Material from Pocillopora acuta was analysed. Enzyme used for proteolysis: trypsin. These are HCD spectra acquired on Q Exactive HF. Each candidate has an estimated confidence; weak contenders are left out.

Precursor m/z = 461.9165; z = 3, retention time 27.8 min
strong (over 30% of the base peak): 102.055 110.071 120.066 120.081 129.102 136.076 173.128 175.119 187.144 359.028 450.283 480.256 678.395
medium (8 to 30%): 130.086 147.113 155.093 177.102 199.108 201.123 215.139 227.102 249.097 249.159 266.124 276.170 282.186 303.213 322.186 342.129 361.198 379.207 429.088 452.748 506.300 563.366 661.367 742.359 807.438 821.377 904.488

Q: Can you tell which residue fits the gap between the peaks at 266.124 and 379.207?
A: The match is leucine or isoleucine (L/I): gap 113.083, residue mass 113.084.

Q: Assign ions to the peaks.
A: y_1 +R (175.119) | y_2 +K (303.213) | y_3 +F (450.283) | y_4 +I (563.366) | y_4++ (282.186) | y_5 +D (678.395) | y_6 +E (807.438) | y_7 +P (904.488) | y_7++ (452.748) | b_2 +HQ (266.124) | b_3 +L (379.207) | b_4 +T (480.256) | b_7 +PED (821.377) | y_5-NH3 (661.367) | b_2-NH3 (249.097) | b_3-H2O (361.198) | internal LT-CO (187.144) | internal TP (199.108) | internal LT (215.139) | internal PE (227.102) | internal FK (276.170) | internal PED (342.129) | imm E (102.055) | imm H (110.071) | imm F (120.081)

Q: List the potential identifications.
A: HQLTPEDIFKR [firm]

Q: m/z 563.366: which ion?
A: What appears at m/z 563.366 is y_4, namely the last 4 residues (IFKR), charge 1+.